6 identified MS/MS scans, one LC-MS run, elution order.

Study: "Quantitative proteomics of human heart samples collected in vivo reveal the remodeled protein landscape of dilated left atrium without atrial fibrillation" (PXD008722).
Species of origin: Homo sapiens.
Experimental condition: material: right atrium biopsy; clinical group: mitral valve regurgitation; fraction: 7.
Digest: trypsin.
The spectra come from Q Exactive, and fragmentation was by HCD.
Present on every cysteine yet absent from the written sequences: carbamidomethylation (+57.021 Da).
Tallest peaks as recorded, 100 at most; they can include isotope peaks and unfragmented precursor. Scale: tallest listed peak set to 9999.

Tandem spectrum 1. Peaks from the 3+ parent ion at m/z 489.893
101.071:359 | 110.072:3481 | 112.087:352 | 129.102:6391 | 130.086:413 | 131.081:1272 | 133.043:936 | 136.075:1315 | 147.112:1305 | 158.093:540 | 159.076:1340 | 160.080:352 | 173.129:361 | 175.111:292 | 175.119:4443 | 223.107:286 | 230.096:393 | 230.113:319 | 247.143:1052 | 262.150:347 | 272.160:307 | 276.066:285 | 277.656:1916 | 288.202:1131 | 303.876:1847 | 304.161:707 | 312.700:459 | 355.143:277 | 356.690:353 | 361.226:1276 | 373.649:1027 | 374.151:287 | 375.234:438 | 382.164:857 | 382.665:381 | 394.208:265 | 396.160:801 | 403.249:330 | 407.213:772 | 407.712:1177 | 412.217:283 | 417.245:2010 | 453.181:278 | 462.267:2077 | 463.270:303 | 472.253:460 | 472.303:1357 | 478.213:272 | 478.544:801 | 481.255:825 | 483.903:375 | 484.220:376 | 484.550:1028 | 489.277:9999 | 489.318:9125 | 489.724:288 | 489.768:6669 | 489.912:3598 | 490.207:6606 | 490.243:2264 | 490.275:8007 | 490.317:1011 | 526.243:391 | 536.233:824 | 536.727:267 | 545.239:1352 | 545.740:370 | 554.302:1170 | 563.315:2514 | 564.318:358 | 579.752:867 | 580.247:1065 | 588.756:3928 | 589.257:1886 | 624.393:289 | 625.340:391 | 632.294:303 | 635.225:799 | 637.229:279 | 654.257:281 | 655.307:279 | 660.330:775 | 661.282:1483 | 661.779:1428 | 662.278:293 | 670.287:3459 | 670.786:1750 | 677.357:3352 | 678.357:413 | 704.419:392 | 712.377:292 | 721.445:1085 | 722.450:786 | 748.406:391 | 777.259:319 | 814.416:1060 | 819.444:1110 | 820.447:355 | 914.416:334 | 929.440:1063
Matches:
  KYSCDHNTSLSR (confidence 0.99)
Bond coverage: 11 of 11
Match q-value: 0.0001
Interpreted peaks: 175.12 = y1+; 588.76 = y10++; 110.07 = immonium H; 670.29 = y11++; 677.36 = y6+; 563.32 = y5+; 462.27 = y4+; 589.26 = y10++ M+1; 670.79 = y11++ M+1; 661.28 = y11-H2O++; 661.78 = y11-H2O++ M+1; 545.24 = y9++; 136.08 = immonium Y; 407.71 = y7++; 580.25 = y10-NH3++; 929.44 = y8+; 814.42 = y7+; 133.04 = immonium C(cam); 579.75 = y10-H2O++; 536.23 = y9-H2O++; 396.16 = b6++; 660.33 = y6-NH3+; 158.09 = y1-NH3+; 375.23 = y3+; 678.36 = y6+ M+1; 484.22 = precursor-NH3+++; 545.74 = y9++ M+1; 564.32 = y5+ M+1; 112.09 = immonium R-NH3; 262.15 = y2+; 463.27 = y4+ M+1; 662.28 = y11-H2O++ M+2; 276.07 = internal CD; 654.26 = b5+; 637.23 = b5-NH3+; 453.18 = b7++; 536.73 = y9-NH3++

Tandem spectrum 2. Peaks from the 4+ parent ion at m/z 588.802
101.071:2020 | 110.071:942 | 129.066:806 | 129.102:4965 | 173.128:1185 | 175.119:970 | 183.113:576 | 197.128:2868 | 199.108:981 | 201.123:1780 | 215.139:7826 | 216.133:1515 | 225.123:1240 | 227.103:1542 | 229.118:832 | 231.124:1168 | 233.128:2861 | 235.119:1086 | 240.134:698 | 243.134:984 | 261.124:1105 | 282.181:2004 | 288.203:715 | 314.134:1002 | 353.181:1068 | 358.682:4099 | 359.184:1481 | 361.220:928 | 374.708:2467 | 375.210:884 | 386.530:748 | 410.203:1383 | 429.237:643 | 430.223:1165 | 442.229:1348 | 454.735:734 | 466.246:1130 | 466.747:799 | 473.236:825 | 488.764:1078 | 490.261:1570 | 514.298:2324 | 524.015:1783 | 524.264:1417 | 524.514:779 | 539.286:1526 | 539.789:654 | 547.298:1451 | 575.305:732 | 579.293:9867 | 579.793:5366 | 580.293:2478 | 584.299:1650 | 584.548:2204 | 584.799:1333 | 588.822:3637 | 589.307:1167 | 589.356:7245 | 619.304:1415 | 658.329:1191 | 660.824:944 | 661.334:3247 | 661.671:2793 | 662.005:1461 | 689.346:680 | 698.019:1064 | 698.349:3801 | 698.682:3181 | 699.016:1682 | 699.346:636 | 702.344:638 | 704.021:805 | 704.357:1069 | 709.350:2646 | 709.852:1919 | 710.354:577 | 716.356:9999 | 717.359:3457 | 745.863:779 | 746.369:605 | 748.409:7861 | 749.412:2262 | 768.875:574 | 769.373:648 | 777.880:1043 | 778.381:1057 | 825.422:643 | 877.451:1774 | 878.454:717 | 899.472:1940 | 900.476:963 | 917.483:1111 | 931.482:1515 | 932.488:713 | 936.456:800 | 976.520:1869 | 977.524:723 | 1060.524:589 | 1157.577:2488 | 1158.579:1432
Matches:
  EIQGIEKHPYPESKPEEVSR (confidence 0.99)
Bond coverage: 13 of 19
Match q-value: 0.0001
Interpreted peaks: 716.36 = y6+; 579.29 = y10++; 215.14 = a2+; 579.79 = y10++ M+1; 358.68 = y6++; 698.35 = y6-H2O+; 717.36 = y6+ M+1; 661.33 = y17+++; 233.13 = internal PY-CO; 661.67 = y17+++ M+1; 709.35 = y12++; 1157.58 = y10+; 580.29 = y10++ M+2; 584.55 = precursor-NH3++++; 101.07 = immonium Q; 709.85 = y12++ M+1; 201.12 = internal EV-CO; 584.30 = precursor-H2O++++; 490.26 = y4+; 227.10 = internal PE; 216.13 = internal SK; 931.48 = y8+; 359.18 = y6++ M+1; 662.01 = y17+++ M+2; 1158.58 = y10+ M+1; 619.30 = y5+; 410.20 = b4-H2O+; 442.23 = internal PESK; 584.80 = precursor-NH3++++ M+1; 225.12 = b2-H2O+; 466.25 = y8++; 917.48 = b8-H2O+; 261.12 = internal PY; 235.12 = internal HP; 704.36 = y18+++ M+1; 353.18 = b3-H2O+; 778.38 = y13++ M+1; 777.88 = y13++; 314.13 = internal PES; 243.13 = b2+; 199.11 = internal PE-CO; 175.12 = y1+; 660.82 = y11++; 110.07 = immonium H; 361.22 = y3+; 229.12 = internal EV; 473.24 = y12+++; 704.02 = y18+++; 466.75 = y8++ M+1; 745.86 = b13-H2O++; 386.53 = y10+++; 932.49 = y8+ M+1; 769.37 = y13-NH3++; 702.34 = b12-H2O++; 699.35 = y6-H2O+ M+1; 746.37 = b13-H2O++ M+1; 1060.52 = y9+; 710.35 = y12++ M+2; 768.88 = y13-H2O++

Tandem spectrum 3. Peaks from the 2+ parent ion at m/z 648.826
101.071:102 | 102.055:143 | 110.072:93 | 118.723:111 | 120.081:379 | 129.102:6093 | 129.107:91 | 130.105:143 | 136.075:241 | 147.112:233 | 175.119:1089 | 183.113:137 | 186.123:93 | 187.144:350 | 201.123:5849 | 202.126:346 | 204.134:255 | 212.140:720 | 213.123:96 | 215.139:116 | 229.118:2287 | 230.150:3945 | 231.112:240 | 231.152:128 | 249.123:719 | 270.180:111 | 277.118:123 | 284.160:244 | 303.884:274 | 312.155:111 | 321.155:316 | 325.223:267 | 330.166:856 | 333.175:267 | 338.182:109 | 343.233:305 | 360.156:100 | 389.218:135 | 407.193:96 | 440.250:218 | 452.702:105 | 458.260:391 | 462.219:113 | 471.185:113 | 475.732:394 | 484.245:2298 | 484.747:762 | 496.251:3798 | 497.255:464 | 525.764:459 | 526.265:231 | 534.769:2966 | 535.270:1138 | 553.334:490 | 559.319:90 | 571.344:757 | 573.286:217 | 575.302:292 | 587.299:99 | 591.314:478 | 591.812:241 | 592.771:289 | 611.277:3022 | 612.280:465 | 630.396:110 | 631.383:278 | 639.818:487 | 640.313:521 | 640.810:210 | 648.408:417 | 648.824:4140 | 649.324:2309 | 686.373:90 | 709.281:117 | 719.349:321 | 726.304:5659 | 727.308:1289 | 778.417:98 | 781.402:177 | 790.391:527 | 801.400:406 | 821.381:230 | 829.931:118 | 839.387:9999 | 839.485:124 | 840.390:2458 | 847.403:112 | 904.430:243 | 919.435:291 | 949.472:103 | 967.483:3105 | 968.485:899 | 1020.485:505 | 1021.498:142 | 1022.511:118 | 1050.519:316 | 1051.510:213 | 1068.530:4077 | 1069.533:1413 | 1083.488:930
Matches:
  DITKLDDGTYR (confidence 0.99)
Bond coverage: 9 of 10
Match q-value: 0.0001
Interpreted peaks: 839.39 = y7+; 201.12 = a2+; 726.30 = y6+; 648.82 = precursor++; 1068.53 = y9+; 230.15 = internal TK; 496.25 = y4+; 967.48 = y8+; 611.28 = y5+; 534.77 = y9++; 840.39 = y7+ M+1; 649.32 = precursor++ M+1; 484.25 = y8++; 229.12 = b2+; 1069.53 = y9+ M+1; 727.31 = y6+ M+1; 535.27 = y9++ M+1; 175.12 = y1+; 968.49 = y8+ M+1; 330.17 = b3+; 484.75 = y8++ M+1; 571.34 = b5+; 212.14 = internal TK-H2O; 640.31 = precursor-NH3++; 553.33 = b5-H2O+; 639.82 = precursor-H2O++; 591.31 = y10++; 612.28 = y5+ M+1; 497.26 = y4+ M+1; 525.76 = y9-H2O++; 801.40 = b7+; 475.73 = y8-NH3++; 458.26 = b4+; 187.14 = internal IT-CO; 202.13 = a2+ M+1; 1050.52 = y9-H2O+; 321.16 = y2-NH3+; 343.23 = internal ITK; 325.22 = internal ITK-H2O; 136.08 = immonium Y; 591.81 = y10++ M+1; 526.27 = y9-H2O++ M+1; 821.38 = y7-H2O+; 440.25 = b4-H2O+; 640.81 = precursor-NH3++ M+1; 231.15 = internal TK M+1; 709.28 = y6-NH3+; 215.14 = internal IT; 312.16 = b3-H2O+; 338.18 = y2+; 949.47 = y8-H2O+; 686.37 = b6+

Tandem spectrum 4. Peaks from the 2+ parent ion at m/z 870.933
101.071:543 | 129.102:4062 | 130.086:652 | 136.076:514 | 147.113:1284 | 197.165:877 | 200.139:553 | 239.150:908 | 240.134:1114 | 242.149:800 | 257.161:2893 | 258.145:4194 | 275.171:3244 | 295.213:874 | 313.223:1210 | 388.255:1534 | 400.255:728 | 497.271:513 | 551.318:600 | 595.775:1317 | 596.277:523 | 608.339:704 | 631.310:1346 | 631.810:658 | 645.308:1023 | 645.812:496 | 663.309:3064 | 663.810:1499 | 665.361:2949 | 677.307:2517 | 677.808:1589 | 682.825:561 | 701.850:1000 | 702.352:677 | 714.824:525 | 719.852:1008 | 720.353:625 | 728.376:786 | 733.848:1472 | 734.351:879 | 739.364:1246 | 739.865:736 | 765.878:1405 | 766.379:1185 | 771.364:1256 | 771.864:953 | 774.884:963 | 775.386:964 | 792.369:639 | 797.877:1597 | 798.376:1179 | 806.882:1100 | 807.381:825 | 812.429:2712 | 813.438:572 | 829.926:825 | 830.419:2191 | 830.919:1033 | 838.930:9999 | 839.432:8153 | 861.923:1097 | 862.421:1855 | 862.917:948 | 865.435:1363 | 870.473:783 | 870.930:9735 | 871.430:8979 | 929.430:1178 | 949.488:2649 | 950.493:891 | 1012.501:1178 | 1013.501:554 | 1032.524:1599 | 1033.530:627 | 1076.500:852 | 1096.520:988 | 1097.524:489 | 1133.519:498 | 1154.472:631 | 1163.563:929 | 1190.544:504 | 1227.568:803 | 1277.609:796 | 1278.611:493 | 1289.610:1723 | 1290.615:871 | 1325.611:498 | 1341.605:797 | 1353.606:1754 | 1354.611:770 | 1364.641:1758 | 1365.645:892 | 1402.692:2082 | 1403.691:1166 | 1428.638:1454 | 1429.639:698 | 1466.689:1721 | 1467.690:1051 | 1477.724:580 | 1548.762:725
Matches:
  KALSNMM(+15.99)HFGGYIQK (confidence 0.95)
Bond coverage: 14 of 14
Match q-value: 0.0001
Interpreted peaks: 838.93 = precursor-CH4SO++; 870.93 = precursor++; 871.43 = precursor++ M+1; 839.43 = precursor-CH4SO++ M+1; 258.15 = y2-NH3+; 129.10 = y1-H2O+; 275.17 = y2+; 665.36 = y6+; 257.16 = y2-H2O+; 812.43 = y7+; 949.49 = y8+; 677.31 = b12++; 1402.69 = b13-CH4SO+; 862.42 = precursor-NH3++; 1364.64 = y12-CH4SO+; 1353.61 = b12+; 1289.61 = b12-CH4SO+; 1466.69 = b13+; 1032.52 = y9-CH4SO+; 797.88 = b14++; 677.81 = b12++ M+1; 388.26 = y3+; 733.85 = b13++; 1428.64 = y12+; 865.44 = b8-CH4SO+; 595.78 = b11++; 147.11 = y1+; 771.36 = y13++; 739.36 = y13-CH4SO++; 313.22 = b3+; 798.38 = b14++ M+1; 929.43 = b8+; 1012.50 = b9-CH4SO+; 1403.69 = b13-CH4SO+ M+1; 806.88 = y14++; 861.92 = precursor-H2O++; 1467.69 = b13+ M+1; 1096.52 = y9+; 775.39 = y14-CH4SO++ M+1; 774.88 = y14-CH4SO++; 771.86 = y13++ M+1; 862.92 = precursor-NH3++ M+1; 1163.56 = y10-CH4SO+; 1365.65 = y12-CH4SO+ M+1; 950.49 = y8+ M+1; 734.35 = b13++ M+1; 295.21 = b3-H2O+; 1290.62 = b12-CH4SO+ M+1; 1076.50 = b9+; 807.38 = y14++ M+1; 1227.57 = y10+; 242.15 = internal IQ; 1341.61 = y11+; 1277.61 = y11-CH4SO+; 728.38 = b7-CH4SO+; 1354.61 = b12+ M+1; 739.87 = y13-CH4SO++ M+1; 400.26 = b4+; 1548.76 = y14-CH4SO+; 608.34 = y5+; 1429.64 = y12+ M+1; 130.09 = y1-NH3+; 792.37 = b7+; 1033.53 = y9-CH4SO+ M+1; 551.32 = y4+; 1477.72 = y13-CH4SO+; 813.44 = y7+ M+1; 682.83 = y12-CH4SO++; 1013.50 = b9-CH4SO+ M+1; 200.14 = b2+; 101.07 = immonium Q; 714.82 = y12++; 596.28 = b11++ M+1; 136.08 = immonium Y; 497.27 = b5-NH3+; 1190.54 = b11+; 1133.52 = b10+; 1325.61 = a12+; 1278.61 = y11-CH4SO+ M+1; 1097.52 = y9+ M+1

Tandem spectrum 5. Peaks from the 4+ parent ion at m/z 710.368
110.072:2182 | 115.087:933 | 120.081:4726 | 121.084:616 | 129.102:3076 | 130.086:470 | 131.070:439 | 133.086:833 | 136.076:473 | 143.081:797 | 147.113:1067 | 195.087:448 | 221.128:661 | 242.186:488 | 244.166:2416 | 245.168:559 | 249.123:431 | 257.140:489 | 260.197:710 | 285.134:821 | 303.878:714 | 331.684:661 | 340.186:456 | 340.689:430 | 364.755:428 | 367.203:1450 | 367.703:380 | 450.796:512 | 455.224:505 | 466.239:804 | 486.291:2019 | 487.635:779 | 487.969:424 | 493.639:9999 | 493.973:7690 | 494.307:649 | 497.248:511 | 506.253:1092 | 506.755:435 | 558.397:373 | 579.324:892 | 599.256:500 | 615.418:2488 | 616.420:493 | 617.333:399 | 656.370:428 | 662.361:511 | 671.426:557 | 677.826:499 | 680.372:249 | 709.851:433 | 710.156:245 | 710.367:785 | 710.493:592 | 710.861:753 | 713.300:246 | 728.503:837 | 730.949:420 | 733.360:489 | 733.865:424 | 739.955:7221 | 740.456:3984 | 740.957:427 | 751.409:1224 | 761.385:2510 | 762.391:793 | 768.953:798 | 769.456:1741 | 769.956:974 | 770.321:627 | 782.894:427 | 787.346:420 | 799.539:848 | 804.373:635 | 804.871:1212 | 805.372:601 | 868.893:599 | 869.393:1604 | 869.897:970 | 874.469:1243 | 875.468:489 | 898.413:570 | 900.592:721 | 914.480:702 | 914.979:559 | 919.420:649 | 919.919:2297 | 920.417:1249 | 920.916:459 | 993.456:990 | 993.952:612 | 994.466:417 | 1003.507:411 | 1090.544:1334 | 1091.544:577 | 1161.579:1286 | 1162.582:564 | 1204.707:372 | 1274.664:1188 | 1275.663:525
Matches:
  HFEANNGKLPDNKVIASELGSMPELK (confidence 0.99)
Bond coverage: 17 of 25
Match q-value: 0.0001
Interpreted peaks: 120.08 = immonium F; 129.10 = y1-H2O+; 761.39 = y7+; 110.07 = immonium H; 486.29 = y4+; 1090.54 = y10+; 1161.58 = y11+; 874.47 = y8+; 1274.66 = y12+; 506.25 = b9++; 147.11 = y1+; 285.13 = b2+; 762.39 = y7+ M+1; 710.37 = precursor++++; 260.20 = y2+; 914.48 = y17++; 770.32 = b7+; 121.08 = immonium F M+1; 1091.54 = y10+ M+1; 898.41 = b8+; 1162.58 = y11+ M+1; 914.98 = y17++ M+1; 1275.66 = y12+ M+1; 497.25 = b9-H2O++; 455.22 = internal PDNK; 599.26 = b5+; 733.36 = b13++; 257.14 = a2+; 875.47 = y8+ M+1; 242.19 = y2-H2O+; 130.09 = y1-NH3+; 340.19 = internal PEL; 506.76 = b9++ M+1; 782.89 = b14++; 733.87 = b13++ M+1; 1003.51 = y9+; 617.33 = y5+; 713.30 = b6+

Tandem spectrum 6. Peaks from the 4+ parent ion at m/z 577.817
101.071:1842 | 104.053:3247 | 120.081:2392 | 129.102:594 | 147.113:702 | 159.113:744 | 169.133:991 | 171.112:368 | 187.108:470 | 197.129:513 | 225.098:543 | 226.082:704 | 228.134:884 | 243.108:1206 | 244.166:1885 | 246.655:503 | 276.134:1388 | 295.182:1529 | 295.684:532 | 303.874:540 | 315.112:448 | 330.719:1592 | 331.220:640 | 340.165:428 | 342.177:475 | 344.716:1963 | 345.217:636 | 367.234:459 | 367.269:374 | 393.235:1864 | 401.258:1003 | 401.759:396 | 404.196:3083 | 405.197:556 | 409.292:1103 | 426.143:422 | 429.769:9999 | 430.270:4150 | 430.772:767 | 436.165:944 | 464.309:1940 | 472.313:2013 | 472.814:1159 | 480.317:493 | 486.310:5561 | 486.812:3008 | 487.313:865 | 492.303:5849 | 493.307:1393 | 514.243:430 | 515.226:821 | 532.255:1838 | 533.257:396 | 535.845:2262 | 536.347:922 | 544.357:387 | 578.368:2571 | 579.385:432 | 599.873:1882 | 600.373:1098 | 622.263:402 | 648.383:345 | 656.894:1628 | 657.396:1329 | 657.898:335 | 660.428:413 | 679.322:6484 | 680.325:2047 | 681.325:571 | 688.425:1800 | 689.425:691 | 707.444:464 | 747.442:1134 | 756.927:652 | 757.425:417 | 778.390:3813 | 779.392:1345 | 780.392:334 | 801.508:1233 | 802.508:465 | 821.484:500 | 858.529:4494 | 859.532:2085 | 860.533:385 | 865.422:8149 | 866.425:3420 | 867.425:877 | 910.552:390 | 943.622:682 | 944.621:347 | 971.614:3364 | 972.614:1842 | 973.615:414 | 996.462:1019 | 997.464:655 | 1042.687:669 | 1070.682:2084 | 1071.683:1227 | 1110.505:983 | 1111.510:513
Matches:
  RVHVPVLGLVQNMSVFQCPK (confidence 0.99)
Bond coverage: 17 of 19
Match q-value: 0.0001
Interpreted peaks: 429.77 = b8++; 865.42 = y7+; 679.32 = y5+; 492.30 = b4+; 486.31 = b9++; 858.53 = b8+; 430.27 = b8++ M+1; 778.39 = y6+; 866.43 = y7+ M+1; 971.61 = b9+; 104.05 = immonium M; 404.20 = y3+; 486.81 = b9++ M+1; 120.08 = b2-NH3++; 535.85 = b10++; 859.53 = b8+ M+1; 1070.68 = b10+; 680.33 = y5+ M+1; 344.72 = b6++; 464.31 = a4+; 244.17 = y2+; 599.87 = b11++; 393.24 = b3+; 101.07 = immonium Q; 972.61 = b9+ M+1; 532.26 = y4+; 688.43 = b6+; 656.89 = b12++; 295.18 = b5++; 493.31 = b4+ M+1; 276.13 = internal FQ; 779.39 = y6+ M+1; 657.40 = b12++ M+1; 801.51 = b7+; 1071.68 = b10+ M+1; 243.11 = internal QN; 600.37 = b11++ M+1; 996.46 = y8+; 401.26 = b7++; 169.13 = internal VP-CO; 1110.51 = y9+; 436.17 = internal FQC; 536.35 = b10++ M+1; 228.13 = internal VQ; 867.43 = y7+ M+2; 487.31 = b9++ M+2; 515.23 = y4-NH3+; 430.77 = b8++ M+2; 159.11 = internal SV-CO; 147.11 = y1+; 689.43 = b6+ M+1; 943.62 = a9+; 1042.69 = a10+; 997.46 = y8+ M+1; 756.93 = b14-H2O++; 345.22 = b6++ M+1; 129.10 = y1-H2O+; 681.33 = y5+ M+2; 405.20 = y3+ M+1; 295.68 = b5++ M+1; 197.13 = internal VP; 1111.51 = y9+ M+1; 246.66 = b4++; 480.32 = internal PVLGL; 342.18 = internal VQN; 187.11 = internal SV; 802.51 = b7+ M+1; 367.23 = internal PVLG; 579.39 = internal PVLGLV; 514.24 = y4-H2O+; 340.17 = y5++; 757.43 = b14-H2O++ M+1; 973.62 = b9+ M+2; 660.43 = a6+; 401.76 = b7++ M+1; 533.26 = y4+ M+1; 860.53 = b8+ M+2; 171.11 = internal LG; 944.62 = a9+ M+1; 648.38 = b12-NH3++; 657.90 = b12++ M+2; 780.39 = y6+ M+2